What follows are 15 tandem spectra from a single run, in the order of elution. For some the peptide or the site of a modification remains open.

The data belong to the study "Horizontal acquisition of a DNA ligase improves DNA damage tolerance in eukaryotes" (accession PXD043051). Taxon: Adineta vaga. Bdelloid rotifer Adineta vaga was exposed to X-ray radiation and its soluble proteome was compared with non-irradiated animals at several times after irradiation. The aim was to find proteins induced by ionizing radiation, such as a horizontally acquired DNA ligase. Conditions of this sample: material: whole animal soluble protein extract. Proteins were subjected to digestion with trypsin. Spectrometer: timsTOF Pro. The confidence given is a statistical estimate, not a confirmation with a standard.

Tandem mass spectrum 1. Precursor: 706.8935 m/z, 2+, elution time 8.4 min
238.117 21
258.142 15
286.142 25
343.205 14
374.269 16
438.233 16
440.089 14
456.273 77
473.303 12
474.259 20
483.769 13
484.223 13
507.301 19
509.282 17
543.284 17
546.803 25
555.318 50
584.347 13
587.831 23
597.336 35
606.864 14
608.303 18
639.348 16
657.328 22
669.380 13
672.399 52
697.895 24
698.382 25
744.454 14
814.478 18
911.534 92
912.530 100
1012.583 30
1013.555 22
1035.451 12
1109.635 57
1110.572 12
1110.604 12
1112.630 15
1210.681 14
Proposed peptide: unassigned

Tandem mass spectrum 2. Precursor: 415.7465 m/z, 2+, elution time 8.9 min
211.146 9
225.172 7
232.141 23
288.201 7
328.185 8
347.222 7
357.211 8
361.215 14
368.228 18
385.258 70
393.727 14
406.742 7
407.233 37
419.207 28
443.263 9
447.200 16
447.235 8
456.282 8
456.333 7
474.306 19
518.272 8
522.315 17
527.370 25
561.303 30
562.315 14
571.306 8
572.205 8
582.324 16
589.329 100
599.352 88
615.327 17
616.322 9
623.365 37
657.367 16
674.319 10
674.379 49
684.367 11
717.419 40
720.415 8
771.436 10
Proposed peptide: RITLDGR, 0.30
Interpreted peaks: 232.141 y2, 561.303 y5, 674.379 y6, 599.352 b5, 657.367 y6-17, 582.324 b5-17, 406.742 parent-18^2, 407.233 parent-17^2

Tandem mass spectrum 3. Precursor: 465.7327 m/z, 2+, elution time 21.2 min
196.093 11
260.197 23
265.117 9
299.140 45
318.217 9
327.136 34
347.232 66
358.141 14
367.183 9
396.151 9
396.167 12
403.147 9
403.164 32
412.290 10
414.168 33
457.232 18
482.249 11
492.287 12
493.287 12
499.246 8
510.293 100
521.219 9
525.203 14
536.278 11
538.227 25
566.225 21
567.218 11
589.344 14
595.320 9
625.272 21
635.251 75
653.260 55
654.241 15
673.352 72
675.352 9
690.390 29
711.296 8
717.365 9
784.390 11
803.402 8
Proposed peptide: QEYYSIK, 0.85
Theoretical neutral mass: 929.4494 Da | Mass error: +1.5 ppm | Share of listed intensity explained: 58% | Cleavages seen: 4 of 6 | Order not shown by the fragments: Q1-E2, I6-K7
Interpreted peaks: 260.197 y2, 347.232 y3, 510.293 y4, 673.352 y5, 492.287 y4-18, 784.390 y6-18, 403.164 b3-18, 566.225 b4-18, 567.218 b4-17, 653.260 b5-18, 654.241 b5-17, 299.140 internal YY-28, 327.136 internal YY, 414.168 internal YYS

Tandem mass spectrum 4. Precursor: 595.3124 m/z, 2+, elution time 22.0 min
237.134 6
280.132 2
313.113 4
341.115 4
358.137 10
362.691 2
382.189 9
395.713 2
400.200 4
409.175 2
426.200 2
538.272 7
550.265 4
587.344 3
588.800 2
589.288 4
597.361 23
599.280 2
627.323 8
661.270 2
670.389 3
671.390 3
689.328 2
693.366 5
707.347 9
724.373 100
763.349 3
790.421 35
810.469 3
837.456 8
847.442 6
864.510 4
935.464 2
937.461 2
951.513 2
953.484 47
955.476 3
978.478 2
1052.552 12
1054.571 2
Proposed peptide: HVYPGNALYR, 0.80
Interpreted peaks: 693.366 y6, 790.421 y7, 395.713 y7^2, 953.484 y8, 1052.552 y9, 237.134 b2, 400.200 b3, 382.189 b3-18

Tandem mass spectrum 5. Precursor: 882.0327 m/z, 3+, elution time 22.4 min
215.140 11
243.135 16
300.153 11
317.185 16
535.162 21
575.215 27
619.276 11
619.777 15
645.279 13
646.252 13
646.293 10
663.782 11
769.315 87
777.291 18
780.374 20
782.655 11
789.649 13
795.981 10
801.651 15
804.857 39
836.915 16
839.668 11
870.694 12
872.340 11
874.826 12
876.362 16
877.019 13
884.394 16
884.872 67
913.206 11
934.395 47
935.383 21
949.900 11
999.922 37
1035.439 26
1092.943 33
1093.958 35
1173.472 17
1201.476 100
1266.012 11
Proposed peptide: no peptide assigned

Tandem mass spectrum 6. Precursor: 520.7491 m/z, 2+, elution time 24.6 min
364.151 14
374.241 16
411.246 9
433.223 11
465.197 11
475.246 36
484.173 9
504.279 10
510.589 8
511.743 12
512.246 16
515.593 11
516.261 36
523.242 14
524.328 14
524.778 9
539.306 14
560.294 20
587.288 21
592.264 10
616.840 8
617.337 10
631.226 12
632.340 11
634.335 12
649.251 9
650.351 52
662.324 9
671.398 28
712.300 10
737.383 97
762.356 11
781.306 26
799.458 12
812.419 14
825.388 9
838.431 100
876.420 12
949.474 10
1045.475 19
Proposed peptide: SDTSEFLNK, 0.90
Theoretical neutral mass: 1039.4822 Da | Mass error: +1.4 ppm | Share of listed intensity explained: 45% | Cleavages seen: 4 of 8 | Order not shown by the fragments: S1-D2, E5-F6, L7-K9
Interpreted peaks: 374.241 y3, 650.351 y5, 737.383 y6, 838.431 y7, 504.279 y4-17, 632.340 y5-18, 649.251 b6-18, 511.743 parent-18^2, 364.151 internal SEF, 465.197 internal TSEF, 512.246 parent-18^2 iso1

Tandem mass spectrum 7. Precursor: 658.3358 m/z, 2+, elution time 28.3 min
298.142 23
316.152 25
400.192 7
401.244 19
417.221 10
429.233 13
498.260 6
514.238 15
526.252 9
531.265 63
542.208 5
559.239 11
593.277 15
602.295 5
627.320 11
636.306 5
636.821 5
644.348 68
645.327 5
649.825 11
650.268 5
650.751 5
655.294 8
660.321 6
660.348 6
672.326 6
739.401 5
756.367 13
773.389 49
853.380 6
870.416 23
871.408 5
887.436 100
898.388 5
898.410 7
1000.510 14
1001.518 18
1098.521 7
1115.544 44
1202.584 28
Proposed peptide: ISDLNQLNNER, 0.99
Theoretical neutral mass: 1314.6528 Da | Mass error: +3.2 ppm | Share of listed intensity explained: 60% | Cleavages seen: 6 of 10 | Order not shown by the fragments: L7-R11
Interpreted peaks: 645.327 y5, 773.389 y6, 887.436 y7, 1000.510 y8, 1115.544 y9, 1202.584 y10, 316.152 b3, 429.233 b4, 400.192 y3-18, 514.238 y4-18, 627.320 y5-18, 756.367 y6-17, 870.416 y7-17, 1098.521 y9-17, 593.277 y10-17^2, 298.142 b3-18, 526.252 b5-17, 649.825 parent-17^2

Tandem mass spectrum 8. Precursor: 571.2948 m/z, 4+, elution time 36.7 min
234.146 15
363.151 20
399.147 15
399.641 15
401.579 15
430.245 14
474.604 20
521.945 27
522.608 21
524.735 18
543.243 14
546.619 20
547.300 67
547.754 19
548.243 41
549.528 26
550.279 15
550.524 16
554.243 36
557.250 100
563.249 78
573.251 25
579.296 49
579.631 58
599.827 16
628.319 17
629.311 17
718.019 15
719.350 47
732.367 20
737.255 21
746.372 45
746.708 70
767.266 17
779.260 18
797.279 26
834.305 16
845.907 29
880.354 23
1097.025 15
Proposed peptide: unidentified

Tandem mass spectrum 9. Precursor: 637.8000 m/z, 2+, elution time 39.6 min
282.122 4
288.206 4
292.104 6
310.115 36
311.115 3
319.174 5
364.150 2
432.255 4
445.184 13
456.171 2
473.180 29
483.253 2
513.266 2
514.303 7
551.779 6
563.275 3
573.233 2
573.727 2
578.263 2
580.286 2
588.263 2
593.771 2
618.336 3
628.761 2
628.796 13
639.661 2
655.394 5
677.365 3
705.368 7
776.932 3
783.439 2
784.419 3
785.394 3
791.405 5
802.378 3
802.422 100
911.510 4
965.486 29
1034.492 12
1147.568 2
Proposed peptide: unassigned

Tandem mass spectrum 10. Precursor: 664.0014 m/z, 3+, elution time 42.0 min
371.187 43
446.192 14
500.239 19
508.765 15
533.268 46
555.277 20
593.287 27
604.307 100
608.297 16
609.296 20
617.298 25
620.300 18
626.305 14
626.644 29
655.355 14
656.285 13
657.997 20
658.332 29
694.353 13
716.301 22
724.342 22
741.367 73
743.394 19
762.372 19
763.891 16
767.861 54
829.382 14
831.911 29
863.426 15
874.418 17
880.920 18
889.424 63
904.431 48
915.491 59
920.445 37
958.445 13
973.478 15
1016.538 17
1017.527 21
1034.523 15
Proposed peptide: VDSYHNIQLGTVYHGMR, 0.80
Interpreted peaks: 500.239 y4, 762.372 y6, 863.426 y7, 920.445 y8, 716.301 b6, 829.382 b7, 555.277 b10-18^2, 657.997 parent-18^3, 658.332 parent-18^3 iso1

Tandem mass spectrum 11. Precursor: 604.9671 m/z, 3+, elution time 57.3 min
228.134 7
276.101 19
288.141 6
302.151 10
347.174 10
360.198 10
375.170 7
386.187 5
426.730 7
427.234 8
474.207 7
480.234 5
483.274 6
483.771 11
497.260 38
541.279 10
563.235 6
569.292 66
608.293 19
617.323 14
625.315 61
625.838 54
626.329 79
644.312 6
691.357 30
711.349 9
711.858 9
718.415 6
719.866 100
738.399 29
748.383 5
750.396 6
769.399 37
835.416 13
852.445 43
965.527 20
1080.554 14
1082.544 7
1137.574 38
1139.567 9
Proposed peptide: unidentified

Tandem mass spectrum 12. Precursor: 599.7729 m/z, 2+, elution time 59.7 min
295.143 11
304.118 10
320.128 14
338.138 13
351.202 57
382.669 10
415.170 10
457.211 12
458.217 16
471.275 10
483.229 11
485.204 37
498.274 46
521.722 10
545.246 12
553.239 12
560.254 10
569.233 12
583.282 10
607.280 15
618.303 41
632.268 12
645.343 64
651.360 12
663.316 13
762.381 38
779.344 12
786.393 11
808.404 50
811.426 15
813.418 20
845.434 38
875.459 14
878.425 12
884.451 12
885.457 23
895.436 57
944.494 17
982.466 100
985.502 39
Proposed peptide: SESSYFFFGK, 0.98
Theoretical neutral mass: 1197.5342 Da | Mass error: -2.5 ppm | Share of listed intensity explained: 50% | Cleavages seen: 6 of 9 | Order not shown by the fragments: S1-E2, F8-K10
Interpreted peaks: 351.202 y3, 498.274 y4, 645.343 y5, 808.404 y6, 895.436 y7, 982.466 y8, 304.118 b3, 878.425 y7-17, 483.229 y8-17^2, 295.143 internal FF, 338.138 internal SSY, 485.204 internal SSYF

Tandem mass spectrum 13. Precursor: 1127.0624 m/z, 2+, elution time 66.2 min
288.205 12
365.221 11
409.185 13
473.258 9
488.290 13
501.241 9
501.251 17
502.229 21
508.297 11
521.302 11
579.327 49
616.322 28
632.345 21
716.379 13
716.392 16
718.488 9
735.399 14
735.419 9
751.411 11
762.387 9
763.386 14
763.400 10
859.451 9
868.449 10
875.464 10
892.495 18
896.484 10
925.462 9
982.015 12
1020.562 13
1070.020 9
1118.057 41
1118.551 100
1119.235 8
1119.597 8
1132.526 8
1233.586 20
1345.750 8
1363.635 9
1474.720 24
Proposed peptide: none found

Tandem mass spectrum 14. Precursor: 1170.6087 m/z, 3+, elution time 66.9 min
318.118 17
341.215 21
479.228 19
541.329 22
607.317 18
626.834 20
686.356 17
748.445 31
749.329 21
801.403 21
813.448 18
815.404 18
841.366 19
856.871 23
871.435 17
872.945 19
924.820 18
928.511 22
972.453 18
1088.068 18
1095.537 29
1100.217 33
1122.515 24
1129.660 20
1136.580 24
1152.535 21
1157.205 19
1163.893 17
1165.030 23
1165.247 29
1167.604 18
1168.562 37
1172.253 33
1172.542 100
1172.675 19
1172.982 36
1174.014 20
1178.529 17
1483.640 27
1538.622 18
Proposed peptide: no peptide assigned

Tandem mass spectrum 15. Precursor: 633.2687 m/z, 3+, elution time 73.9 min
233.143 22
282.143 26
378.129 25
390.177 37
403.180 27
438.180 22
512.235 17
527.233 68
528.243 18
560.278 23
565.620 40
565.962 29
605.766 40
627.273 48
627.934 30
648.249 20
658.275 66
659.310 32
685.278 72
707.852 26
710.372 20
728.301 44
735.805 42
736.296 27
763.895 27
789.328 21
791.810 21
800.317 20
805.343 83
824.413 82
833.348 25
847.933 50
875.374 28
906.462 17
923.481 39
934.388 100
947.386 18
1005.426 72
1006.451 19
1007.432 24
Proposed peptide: unknown